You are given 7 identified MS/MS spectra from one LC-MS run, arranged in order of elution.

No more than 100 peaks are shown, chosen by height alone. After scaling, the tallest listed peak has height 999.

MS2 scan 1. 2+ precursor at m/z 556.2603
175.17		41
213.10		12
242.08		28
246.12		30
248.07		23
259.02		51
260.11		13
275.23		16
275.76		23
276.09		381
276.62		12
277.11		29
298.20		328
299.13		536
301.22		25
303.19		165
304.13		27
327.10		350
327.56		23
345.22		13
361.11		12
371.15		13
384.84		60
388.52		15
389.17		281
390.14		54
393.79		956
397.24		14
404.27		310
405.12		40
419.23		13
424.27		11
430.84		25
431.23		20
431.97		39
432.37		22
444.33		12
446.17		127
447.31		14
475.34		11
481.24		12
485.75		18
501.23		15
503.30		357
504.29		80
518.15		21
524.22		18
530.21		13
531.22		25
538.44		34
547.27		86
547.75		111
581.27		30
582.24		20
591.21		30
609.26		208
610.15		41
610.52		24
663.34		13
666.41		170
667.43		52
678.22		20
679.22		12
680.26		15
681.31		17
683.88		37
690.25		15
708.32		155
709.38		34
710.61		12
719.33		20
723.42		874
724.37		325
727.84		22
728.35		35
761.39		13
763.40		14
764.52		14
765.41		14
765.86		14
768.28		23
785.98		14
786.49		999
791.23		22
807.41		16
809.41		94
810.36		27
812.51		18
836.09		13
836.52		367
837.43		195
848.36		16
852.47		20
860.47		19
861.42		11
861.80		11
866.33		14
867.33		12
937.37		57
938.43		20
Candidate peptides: {"DC(cam)IGYVTGAR": 0.99}
Precursor mass error: -6.1 ppm
Annotated peaks:
y1 175.17
y2 246.12
y3 303.19
y4 404.27
y5 503.30
y6 666.41
y7 723.42
y8 836.52
b2 276.09
b3 389.17
b4 446.17
b5 609.26
b6 708.32
b7 809.41
b9 937.37
b5-H2O 591.21
a2 248.07
a5 581.27
prec-H2O++ 547.27
b3 isotope 390.14
y4 isotope 405.12
b4 isotope 447.31
y5 isotope 504.29
b5 isotope 610.15
y6 isotope 667.43
b6 isotope 709.38
y7 isotope 724.37
b7 isotope 810.36
y8 isotope 837.43
b9 isotope 938.43

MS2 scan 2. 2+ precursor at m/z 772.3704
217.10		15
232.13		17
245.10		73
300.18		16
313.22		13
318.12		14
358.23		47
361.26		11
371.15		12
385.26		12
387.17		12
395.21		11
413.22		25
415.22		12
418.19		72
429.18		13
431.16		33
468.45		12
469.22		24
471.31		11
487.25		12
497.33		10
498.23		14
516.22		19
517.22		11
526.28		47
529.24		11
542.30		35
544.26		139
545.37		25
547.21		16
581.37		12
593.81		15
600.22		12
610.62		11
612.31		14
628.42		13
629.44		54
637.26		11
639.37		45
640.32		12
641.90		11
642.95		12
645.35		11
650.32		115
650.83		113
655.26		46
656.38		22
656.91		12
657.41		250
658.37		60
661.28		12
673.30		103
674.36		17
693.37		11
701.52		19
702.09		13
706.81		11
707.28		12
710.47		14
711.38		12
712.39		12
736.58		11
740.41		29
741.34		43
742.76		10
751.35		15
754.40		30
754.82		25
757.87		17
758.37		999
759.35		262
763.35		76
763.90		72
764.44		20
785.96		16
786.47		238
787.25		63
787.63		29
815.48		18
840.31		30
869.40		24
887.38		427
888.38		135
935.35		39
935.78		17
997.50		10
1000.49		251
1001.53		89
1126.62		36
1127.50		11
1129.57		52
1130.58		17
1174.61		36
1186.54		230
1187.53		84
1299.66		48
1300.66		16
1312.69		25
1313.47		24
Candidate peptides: {"MLIGELEPNEGEGR": 0.99}
Precursor mass error: -5.5 ppm
Annotated peaks:
y4 418.19
y7 758.37
y8 887.38
y9 1000.49
y10 1129.57
y11 1186.54
y12 1299.66
y12++ 650.32
b2 245.10
b3 358.23
b5 544.26
b6 657.41
b7 786.47
b10 1126.62
b12 1312.69
y7-H2O 740.41
y7-NH3 741.34
y8-H2O 869.40
b5-H2O 526.28
b6-H2O 639.37
a6 629.44
prec-H2O++ 763.35
b5 isotope 545.37
b6-H2O isotope 640.32
b6 isotope 658.37
y7 isotope 759.35
y8 isotope 888.38
y9 isotope 1001.53
b10 isotope 1127.50
y10 isotope 1130.58
y11 isotope 1187.53
y12 isotope 1300.66

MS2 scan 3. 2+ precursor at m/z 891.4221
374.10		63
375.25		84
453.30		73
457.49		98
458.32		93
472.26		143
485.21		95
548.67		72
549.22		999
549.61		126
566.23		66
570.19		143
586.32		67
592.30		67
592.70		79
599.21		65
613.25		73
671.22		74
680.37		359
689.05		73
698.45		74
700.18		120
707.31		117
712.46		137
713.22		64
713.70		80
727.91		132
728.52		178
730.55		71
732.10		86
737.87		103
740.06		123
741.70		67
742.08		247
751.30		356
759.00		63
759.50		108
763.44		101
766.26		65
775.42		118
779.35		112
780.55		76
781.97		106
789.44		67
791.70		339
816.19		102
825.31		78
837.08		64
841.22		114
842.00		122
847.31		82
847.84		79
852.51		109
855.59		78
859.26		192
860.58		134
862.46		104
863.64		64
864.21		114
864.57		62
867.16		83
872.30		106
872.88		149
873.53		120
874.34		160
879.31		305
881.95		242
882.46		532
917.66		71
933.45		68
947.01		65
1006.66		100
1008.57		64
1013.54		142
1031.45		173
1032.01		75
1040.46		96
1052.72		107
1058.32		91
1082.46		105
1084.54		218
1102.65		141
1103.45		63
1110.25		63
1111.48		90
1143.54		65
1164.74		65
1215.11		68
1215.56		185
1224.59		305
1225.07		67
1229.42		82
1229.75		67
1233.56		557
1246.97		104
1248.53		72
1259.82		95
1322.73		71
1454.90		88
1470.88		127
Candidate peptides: {"LVEQEMTSLAMPTM(ox)GK": 0.90}
Precursor mass error: -6.3 ppm
Annotated peaks:
y5 549.22
y6 680.37
y7 751.30
y11++ 592.30
b5 599.21
b9 1031.45
b10 1102.65
b11 1233.56
y9-H2O 933.45
b4-NH3 453.30
b9-H2O 1013.54
b10-H2O 1084.54
b11-H2O 1215.56
prec-H2O++ 882.46

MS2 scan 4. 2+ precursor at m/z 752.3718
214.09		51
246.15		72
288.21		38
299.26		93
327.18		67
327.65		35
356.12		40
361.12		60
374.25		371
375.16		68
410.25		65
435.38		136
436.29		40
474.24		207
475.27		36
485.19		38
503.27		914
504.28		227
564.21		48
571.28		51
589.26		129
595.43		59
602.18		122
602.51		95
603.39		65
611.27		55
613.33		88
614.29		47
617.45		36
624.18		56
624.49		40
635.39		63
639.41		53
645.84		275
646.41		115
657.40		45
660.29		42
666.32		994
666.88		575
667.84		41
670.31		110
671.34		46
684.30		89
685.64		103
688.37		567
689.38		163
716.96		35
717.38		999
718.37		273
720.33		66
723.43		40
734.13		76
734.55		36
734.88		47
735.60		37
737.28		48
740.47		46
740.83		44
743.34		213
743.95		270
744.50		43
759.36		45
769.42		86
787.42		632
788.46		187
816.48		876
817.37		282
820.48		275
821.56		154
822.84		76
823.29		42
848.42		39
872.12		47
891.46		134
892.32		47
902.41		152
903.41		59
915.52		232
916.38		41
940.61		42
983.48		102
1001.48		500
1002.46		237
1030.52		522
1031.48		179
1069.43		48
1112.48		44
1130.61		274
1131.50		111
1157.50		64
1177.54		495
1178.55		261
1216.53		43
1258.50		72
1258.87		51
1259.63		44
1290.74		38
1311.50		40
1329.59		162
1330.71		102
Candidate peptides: {"GGVIM(ox)DVVDVEQAR": 0.99}
Precursor mass error: -7.2 ppm
Annotated peaks:
y2 246.15
y3 374.25
y4 503.27
y5 602.51
y6 717.38
y7 816.48
y8 915.52
y9 1030.52
y10 1177.54
y11 1290.74
y11++ 645.84
b3 214.09
b4 327.18
b5 474.24
b6 589.26
b7 688.37
b8 787.42
b9 902.41
b10 1001.48
b11 1130.61
b13 1329.59
y4-H2O 485.19
b6-H2O 571.28
b7-H2O 670.31
b8-H2O 769.42
b10-H2O 983.48
b11-H2O 1112.48
a4 299.26
prec-H2O++ 743.34
y3 isotope 375.16
b5 isotope 475.27
y4 isotope 504.28
b7-H2O isotope 671.34
b7 isotope 689.38
y6 isotope 718.37
b8 isotope 788.46
y7 isotope 817.37
b9 isotope 903.41
y8 isotope 916.38
b10 isotope 1002.46
y9 isotope 1031.48
b11 isotope 1131.50
y10 isotope 1178.55
b13 isotope 1330.71

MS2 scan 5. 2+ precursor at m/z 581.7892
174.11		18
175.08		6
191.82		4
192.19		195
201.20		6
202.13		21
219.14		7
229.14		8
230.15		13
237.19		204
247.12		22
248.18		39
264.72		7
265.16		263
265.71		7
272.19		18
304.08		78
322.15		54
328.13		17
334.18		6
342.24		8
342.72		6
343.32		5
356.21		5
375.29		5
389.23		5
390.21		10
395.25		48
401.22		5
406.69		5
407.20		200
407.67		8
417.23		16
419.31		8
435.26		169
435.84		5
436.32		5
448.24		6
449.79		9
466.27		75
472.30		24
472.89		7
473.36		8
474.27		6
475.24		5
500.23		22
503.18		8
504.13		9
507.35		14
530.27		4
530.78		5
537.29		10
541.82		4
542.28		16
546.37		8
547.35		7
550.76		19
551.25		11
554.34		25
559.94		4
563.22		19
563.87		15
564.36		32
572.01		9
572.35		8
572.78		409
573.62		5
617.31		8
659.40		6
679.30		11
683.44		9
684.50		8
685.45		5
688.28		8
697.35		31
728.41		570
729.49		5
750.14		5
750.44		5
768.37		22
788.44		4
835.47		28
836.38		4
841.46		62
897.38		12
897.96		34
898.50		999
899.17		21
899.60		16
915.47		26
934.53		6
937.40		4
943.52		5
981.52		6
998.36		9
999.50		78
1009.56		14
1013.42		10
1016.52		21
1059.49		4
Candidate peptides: {"YTGLFDAFTK": 0.99}
Precursor mass error: -5.8 ppm
Annotated peaks:
y2 248.18
y3 395.25
y4 466.27
y6 728.41
y7 841.46
y8 898.50
y9 999.50
y9++ 500.23
b2 265.16
b3 322.15
b4 435.26
b6 697.35
b7 768.37
b8 915.47
b9 1016.52
b2-H2O 247.12
b3-H2O 304.08
a2 237.19
a4 407.20
a5 554.34
prec-H2O++ 572.78
y6 isotope 729.49

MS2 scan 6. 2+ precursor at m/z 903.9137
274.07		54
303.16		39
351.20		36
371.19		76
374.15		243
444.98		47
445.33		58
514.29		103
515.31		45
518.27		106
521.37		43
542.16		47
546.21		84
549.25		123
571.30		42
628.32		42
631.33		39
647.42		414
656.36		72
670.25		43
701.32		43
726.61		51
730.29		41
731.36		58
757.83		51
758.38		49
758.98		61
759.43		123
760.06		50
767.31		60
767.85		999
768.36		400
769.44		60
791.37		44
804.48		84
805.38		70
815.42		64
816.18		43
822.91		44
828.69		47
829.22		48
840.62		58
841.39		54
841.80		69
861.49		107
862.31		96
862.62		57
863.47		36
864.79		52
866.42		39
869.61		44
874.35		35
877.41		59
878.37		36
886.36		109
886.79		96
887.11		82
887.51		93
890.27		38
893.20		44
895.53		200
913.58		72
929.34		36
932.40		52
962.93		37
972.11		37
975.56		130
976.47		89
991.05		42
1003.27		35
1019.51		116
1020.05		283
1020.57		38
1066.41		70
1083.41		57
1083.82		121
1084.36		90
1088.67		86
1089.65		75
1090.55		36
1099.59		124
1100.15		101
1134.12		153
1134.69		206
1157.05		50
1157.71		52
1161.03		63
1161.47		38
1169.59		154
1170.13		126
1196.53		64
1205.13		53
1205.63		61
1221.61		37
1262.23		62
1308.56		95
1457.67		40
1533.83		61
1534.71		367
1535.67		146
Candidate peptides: {"C(cam)LPESNMNGPWGLGFK": 0.90}
Precursor mass error: -5.6 ppm
Annotated peaks:
y3 351.20
y5 521.37
y7 804.48
y8 861.49
y9 975.56
y14 1533.83
y14++ 767.85
b2 274.07
b3 371.19
b6 701.32
b7-NH3 815.42
b8-NH3 929.34
b10-NH3 1083.41
y9 isotope 976.47

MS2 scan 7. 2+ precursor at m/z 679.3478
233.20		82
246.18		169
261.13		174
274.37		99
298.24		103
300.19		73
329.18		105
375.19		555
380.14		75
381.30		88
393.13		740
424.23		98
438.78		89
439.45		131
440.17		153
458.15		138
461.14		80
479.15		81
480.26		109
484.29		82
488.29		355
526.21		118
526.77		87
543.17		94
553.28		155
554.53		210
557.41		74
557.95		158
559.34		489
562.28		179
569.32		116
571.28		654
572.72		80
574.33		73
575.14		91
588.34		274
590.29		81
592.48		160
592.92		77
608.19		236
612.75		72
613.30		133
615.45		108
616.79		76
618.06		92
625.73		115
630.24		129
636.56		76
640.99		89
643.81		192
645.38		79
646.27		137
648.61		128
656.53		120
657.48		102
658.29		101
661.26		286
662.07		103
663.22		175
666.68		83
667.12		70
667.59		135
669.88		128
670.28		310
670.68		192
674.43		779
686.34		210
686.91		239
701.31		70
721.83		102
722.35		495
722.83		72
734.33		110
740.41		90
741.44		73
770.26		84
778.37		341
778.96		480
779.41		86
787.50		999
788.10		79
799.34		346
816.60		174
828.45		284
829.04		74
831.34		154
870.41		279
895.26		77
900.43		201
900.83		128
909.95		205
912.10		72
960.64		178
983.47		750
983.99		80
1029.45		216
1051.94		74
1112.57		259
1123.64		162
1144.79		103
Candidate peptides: {"AAADELIDAIEAR": 0.99}
Precursor mass error: -5.5 ppm
Annotated peaks:
y2 246.18
y3 375.19
y4 488.29
y5 559.34
y6 674.43
y7 787.50
y8 900.43
y9 1029.45
y12++ 643.81
b4 329.18
b5 458.15
b6 571.28
b8 799.34
b9 870.41
b10 983.47
b11 1112.57
b5-H2O 440.17
b6-H2O 553.28
prec-H2O++ 670.28

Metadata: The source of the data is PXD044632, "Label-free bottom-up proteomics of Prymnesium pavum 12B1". Sample organism: Prymnesium parvum. Lyophilized cells lysed in urea/SDS buffer, sonicated, reduced (DTT), alkylated (IAA), trypsin digested; nanoLC C18 (150 mm) 183-min gradient, Orbitrap Fusion positive mode, data-dependent HCD with ion-trap MS2. Recorded for this sample: strain: 12B1; material: lyophilized cell pellet; extract: tryptic peptides (urea/SDS lysate). The digesting enzyme was trypsin. Acquisition details: instrument Orbitrap Fusion, fragmentation CID. Fragment tolerance: 0.5 m/z.